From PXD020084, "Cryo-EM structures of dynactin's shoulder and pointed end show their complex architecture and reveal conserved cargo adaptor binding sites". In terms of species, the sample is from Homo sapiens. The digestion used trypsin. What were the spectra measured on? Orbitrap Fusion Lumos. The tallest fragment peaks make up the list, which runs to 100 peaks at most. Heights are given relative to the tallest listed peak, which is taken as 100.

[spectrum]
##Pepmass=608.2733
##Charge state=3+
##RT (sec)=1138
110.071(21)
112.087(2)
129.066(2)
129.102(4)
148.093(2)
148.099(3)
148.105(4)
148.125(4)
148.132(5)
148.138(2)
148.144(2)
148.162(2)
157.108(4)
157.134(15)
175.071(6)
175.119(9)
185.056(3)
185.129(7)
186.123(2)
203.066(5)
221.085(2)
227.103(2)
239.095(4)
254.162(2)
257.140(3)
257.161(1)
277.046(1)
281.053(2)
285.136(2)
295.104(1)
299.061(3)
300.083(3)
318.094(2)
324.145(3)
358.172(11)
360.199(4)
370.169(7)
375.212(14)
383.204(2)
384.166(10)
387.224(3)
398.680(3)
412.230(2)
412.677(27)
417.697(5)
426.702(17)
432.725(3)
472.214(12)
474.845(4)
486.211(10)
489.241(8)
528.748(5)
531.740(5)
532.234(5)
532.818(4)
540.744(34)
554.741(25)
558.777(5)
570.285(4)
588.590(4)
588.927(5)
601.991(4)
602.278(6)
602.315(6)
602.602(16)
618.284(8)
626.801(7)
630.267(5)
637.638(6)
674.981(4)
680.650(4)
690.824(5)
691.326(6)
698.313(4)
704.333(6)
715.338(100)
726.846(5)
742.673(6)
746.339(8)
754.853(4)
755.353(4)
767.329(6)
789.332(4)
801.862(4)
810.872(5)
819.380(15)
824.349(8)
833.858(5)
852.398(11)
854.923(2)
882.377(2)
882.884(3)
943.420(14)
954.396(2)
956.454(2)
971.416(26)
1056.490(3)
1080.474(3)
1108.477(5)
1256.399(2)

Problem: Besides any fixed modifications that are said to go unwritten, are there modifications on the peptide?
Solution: Yes. What should be reported: carbamidomethylation on C5.

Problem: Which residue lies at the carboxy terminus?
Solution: Residue: arginine (R).

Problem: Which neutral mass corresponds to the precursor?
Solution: A neutral mass of 1821.798 Da follows from (m/z − 1.00728) × 3.

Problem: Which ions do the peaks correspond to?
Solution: {"715.338": "y6", "412.677": "b7^2", "971.416": "b8", "554.741": "b9^2", "110.071": "H immonium", "426.702": "y7^2", "602.602": "precursor-NH3^3", "943.420": "a8", "472.214": "y4-NH3", "358.172": "y6^2", "852.398": "y7", "486.211": "b8^2", "384.166": "b6^2", "175.119": "y1", "489.241": "y4", "824.349": "b7", "618.284": "y5", "767.329": "b6", "833.858": "y14^2", "1108.477": "b9", "528.748": "y9^2", "630.267": "b5", "417.697": "y7-H2O^2", "360.199": "y3", "698.313": "y6-NH3", "157.108": "y1-H2O", "789.332": "b13^2", "1056.490": "y9", "257.140": "internal-FH-CO", "1080.474": "a9", "383.204": "b3", "954.396": "b8-NH3", "112.087": "R-NH3 immonium", "227.103": "internal-PE", "285.136": "internal-FH", "254.162": "b2"}

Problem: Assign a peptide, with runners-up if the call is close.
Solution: RPESC[+57.0215]HGFHPEENAR
P(correct): 99%

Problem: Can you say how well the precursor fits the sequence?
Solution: m/z calculated: 608.2728. Resulting error: +0.9 ppm.

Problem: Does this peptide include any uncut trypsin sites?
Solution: None.

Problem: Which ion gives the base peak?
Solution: The m/z 715.338 peak is y6, meaning the last 6 residues (PEENAR), charge 1+.

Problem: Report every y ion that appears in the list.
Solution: y1, y3, y4, y5, y6, y7, y9 and y14.